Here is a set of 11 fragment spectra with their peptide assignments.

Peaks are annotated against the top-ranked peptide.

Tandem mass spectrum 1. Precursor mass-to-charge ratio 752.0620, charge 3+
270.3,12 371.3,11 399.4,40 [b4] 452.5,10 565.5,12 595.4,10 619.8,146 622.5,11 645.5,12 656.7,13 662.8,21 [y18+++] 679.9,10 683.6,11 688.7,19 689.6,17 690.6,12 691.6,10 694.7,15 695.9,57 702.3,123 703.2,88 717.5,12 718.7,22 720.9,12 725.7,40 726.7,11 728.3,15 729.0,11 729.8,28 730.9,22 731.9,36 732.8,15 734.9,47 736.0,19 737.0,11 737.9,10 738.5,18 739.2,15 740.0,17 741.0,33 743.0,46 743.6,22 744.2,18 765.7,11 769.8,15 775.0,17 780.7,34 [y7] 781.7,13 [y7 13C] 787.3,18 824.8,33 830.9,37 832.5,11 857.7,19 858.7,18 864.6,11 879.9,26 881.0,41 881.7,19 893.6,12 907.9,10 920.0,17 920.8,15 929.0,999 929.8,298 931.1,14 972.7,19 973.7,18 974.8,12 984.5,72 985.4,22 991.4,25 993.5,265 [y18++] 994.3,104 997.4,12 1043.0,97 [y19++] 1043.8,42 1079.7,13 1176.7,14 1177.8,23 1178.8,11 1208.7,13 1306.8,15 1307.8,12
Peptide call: GLVEPVSDTHINLVNADYVAK
Confidence: 90%

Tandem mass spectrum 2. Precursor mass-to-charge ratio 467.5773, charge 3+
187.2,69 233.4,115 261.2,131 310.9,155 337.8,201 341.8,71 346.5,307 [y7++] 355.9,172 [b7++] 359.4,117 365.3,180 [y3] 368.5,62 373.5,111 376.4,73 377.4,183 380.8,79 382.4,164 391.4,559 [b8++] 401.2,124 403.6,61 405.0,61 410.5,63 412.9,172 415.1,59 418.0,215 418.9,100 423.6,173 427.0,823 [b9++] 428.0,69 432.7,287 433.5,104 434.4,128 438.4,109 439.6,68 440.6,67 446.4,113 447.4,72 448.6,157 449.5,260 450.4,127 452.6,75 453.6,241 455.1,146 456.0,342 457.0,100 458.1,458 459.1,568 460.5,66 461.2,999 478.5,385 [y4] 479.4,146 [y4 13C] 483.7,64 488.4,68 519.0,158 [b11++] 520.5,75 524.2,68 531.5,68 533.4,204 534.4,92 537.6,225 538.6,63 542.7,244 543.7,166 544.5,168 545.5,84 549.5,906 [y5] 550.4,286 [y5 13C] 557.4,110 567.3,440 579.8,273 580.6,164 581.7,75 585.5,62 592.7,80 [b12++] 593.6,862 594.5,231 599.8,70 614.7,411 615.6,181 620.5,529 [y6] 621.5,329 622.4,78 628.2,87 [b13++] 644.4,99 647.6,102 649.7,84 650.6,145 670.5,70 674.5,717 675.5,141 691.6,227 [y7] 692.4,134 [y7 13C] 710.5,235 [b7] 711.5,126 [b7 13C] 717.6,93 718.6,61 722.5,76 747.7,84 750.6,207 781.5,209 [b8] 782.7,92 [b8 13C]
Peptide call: SAHEVGEAAALFAK
Confidence: 99%

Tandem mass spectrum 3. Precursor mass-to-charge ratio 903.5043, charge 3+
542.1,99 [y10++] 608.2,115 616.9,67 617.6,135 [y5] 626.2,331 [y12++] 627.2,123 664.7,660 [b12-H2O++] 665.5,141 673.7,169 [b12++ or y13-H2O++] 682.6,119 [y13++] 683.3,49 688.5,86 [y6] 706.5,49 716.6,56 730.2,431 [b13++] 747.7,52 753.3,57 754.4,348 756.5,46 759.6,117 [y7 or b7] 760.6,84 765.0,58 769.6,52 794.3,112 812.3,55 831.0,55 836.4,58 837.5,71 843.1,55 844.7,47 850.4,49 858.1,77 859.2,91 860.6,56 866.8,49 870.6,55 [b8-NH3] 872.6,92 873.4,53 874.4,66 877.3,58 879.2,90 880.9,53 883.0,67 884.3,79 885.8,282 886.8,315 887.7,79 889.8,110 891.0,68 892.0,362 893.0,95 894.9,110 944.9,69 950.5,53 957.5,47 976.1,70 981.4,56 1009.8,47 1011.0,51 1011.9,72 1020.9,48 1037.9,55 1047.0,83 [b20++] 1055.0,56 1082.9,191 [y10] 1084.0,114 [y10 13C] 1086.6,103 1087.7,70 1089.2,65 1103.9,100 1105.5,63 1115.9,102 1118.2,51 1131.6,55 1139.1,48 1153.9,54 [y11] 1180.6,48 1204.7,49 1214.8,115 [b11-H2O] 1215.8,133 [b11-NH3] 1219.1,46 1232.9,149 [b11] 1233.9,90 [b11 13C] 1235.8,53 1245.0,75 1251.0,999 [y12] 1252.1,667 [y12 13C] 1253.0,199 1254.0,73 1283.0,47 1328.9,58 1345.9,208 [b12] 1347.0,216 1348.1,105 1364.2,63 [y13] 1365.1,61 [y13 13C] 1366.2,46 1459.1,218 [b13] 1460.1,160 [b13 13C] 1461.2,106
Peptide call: LGQM[+15.9949]LSIQDETIIPAPILAALETVR
Confidence: 90%

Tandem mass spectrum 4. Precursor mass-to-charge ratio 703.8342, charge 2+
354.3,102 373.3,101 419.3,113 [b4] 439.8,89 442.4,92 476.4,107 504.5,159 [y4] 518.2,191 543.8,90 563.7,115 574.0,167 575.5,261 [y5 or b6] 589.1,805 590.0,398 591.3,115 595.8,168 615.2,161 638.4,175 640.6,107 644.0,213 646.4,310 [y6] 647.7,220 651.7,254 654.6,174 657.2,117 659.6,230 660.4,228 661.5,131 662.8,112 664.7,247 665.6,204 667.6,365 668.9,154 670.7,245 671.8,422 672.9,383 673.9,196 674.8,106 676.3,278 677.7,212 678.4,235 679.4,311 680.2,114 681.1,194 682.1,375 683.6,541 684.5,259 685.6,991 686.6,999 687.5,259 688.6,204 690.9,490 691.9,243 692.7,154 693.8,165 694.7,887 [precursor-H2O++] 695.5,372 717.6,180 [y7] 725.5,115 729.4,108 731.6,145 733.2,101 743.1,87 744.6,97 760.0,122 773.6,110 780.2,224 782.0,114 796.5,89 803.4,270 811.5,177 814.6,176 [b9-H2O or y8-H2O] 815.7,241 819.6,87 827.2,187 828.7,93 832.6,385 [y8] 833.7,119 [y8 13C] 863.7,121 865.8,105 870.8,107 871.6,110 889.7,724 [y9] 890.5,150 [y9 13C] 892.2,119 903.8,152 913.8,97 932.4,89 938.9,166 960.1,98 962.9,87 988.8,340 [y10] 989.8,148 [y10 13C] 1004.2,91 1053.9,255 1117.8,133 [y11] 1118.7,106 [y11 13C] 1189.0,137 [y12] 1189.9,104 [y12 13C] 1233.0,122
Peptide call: AM[+15.9949]AEVGDAAAEISR
Confidence: 99%

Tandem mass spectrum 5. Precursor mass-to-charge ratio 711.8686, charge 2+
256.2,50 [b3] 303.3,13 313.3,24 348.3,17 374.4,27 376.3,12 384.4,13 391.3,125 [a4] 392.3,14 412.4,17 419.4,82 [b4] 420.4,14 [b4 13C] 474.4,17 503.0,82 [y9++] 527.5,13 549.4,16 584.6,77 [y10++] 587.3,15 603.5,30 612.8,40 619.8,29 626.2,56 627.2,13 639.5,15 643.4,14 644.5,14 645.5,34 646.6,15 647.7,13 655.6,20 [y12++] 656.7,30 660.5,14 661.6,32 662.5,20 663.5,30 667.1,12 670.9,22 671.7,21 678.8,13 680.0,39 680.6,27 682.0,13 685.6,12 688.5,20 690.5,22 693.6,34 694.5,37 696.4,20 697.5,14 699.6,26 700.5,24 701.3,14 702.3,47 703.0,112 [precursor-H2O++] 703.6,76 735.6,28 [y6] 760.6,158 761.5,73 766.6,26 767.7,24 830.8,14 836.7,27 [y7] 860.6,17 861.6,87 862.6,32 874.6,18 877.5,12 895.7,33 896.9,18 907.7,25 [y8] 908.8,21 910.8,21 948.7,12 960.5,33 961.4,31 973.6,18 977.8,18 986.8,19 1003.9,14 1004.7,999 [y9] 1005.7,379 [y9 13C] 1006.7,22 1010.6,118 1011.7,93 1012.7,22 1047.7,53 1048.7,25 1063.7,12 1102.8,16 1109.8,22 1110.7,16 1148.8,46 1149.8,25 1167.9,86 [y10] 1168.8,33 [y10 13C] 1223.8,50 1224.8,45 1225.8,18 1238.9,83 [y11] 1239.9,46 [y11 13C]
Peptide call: LAAYPATWVESSK
Confidence: 99%

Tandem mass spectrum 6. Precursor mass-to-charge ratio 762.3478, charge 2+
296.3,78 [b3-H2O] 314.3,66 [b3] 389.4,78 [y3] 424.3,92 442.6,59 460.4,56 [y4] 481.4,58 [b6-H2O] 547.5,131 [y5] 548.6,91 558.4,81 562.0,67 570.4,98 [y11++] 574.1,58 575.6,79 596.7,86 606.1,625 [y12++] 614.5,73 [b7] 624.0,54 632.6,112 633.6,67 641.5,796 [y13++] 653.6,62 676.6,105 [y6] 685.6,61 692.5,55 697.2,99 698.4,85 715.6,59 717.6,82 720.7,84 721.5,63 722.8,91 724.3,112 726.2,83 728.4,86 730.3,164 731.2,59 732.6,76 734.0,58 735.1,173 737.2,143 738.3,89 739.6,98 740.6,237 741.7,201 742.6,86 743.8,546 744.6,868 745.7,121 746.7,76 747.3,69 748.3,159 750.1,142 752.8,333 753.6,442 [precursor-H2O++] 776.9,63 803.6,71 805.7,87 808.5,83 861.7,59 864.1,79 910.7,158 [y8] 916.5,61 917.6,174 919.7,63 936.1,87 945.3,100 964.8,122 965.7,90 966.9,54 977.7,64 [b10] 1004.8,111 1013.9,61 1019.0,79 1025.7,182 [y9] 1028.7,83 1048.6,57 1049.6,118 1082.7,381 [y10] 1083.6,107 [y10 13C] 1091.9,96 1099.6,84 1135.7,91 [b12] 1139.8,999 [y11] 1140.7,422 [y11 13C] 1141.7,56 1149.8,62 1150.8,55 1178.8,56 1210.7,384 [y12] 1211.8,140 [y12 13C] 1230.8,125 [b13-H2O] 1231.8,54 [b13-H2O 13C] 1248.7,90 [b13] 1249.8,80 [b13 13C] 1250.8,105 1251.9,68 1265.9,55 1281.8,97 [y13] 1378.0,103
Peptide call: ELAAGGDM[+15.9949]SESAIEK
Confidence: 99%

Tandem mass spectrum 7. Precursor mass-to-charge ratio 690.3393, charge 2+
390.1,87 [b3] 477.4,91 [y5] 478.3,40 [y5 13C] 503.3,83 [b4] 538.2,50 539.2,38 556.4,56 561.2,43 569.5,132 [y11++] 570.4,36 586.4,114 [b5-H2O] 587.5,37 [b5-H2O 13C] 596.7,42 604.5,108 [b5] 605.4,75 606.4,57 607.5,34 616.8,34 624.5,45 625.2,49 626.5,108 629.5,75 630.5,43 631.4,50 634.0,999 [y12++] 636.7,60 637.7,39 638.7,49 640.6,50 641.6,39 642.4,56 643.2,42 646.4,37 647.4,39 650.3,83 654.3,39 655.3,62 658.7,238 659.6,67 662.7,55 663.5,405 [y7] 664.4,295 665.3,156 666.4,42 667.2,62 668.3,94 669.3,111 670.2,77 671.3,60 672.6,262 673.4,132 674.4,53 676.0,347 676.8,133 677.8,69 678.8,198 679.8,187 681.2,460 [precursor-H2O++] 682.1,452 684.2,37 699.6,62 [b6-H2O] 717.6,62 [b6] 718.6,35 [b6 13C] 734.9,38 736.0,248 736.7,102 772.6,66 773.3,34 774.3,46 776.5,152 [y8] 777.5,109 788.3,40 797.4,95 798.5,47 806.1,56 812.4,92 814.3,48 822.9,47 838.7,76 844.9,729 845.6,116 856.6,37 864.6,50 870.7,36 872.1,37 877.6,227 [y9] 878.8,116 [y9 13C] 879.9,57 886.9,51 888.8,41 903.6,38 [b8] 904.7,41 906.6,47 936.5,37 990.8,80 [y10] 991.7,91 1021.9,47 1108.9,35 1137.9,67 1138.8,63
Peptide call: LEM[+15.9949]ITIGEGGSEK
Confidence: 99%

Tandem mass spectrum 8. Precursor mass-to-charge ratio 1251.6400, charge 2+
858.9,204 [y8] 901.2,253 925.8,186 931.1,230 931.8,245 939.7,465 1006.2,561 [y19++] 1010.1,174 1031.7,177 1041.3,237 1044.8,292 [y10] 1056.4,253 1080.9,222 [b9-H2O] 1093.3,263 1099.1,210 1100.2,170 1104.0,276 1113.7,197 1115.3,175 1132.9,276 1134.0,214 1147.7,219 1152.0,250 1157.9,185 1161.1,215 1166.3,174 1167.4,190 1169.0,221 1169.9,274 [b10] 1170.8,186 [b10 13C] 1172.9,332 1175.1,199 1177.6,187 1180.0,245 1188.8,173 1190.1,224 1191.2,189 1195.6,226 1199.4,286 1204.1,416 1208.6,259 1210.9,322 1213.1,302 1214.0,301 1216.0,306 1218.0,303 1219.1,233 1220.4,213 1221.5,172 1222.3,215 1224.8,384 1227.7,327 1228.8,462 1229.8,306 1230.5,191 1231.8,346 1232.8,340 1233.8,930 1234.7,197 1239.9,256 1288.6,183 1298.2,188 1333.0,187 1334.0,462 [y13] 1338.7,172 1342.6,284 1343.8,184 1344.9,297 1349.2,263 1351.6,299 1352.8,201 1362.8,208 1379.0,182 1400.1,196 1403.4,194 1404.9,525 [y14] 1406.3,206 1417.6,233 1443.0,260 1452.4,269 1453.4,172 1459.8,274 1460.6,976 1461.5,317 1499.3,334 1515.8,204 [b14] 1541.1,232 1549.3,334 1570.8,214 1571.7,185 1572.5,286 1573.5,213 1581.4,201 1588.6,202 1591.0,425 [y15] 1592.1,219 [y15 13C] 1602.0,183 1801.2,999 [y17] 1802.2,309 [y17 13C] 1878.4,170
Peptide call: FWGTPLPIWASSDGEELVVVGSR
Confidence: 90%

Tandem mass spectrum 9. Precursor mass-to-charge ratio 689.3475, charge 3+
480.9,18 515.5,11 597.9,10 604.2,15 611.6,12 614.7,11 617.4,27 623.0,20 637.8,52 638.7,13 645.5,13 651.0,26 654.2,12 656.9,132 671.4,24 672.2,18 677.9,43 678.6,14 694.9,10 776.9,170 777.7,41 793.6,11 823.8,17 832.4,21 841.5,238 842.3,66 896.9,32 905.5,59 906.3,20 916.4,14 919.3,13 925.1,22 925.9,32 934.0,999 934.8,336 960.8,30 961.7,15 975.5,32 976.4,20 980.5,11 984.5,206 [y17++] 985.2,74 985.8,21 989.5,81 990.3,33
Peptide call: VTGQEYDSLIHEFMVAVK
Confidence: 90%

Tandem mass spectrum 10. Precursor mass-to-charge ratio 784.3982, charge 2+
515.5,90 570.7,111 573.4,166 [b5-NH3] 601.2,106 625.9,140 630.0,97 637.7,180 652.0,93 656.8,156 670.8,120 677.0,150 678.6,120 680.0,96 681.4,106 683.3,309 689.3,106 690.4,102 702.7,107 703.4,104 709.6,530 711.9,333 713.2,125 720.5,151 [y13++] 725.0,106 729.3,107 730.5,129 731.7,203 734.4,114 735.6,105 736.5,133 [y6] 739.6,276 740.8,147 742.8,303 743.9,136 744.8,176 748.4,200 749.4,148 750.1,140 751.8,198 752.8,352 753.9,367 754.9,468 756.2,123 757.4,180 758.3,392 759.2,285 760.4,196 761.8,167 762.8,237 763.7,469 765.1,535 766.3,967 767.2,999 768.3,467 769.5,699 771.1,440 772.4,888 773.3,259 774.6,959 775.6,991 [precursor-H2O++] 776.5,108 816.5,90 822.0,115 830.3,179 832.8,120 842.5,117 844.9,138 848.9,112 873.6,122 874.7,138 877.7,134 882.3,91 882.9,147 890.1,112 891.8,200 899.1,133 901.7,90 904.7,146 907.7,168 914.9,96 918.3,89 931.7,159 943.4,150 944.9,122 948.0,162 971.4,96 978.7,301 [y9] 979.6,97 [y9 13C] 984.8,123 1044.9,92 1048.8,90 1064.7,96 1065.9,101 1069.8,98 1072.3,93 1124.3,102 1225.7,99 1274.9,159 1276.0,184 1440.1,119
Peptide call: KGEQFAGNVNTQFK
Confidence: 90%

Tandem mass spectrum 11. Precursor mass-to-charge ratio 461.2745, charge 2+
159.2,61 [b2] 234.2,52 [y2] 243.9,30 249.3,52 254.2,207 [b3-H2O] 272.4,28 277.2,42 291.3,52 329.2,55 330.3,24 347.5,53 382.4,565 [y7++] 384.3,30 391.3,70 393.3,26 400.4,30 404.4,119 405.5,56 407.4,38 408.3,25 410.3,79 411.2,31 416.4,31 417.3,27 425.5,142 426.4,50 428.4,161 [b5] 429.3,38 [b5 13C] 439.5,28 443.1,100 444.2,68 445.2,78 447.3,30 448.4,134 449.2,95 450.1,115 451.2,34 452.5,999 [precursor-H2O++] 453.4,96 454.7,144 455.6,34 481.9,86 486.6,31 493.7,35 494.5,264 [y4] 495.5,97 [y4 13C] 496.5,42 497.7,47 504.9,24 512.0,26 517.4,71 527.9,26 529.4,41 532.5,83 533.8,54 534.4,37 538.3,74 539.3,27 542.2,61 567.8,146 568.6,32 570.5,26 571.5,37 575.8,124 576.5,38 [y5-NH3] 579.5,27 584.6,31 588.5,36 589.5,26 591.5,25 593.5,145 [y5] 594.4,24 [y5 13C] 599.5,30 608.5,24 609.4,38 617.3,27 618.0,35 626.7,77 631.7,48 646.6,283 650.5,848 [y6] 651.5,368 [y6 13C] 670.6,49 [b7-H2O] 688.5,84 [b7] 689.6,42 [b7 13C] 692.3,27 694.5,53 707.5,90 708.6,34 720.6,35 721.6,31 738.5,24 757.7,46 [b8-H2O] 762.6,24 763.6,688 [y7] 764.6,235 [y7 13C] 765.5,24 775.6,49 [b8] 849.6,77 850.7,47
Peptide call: ASLGVFLSK
Confidence: 99%

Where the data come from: Organism(s): Selaginella moellendorffii. Co-fractionation mass spectrometry of a native protein extract from the spike moss Selaginella moellendorffii to discover conserved protein complexes. One extract from green tissue was separated by size exclusion chromatography and by a triple-column ion exchange series, and each fraction was analysed by LC-MS/MS. Proteins were proteolysed with trypsin. Which instrument? Orbitrap Fusion Lumos. Fragment m/z values are accurate only to about 0.5.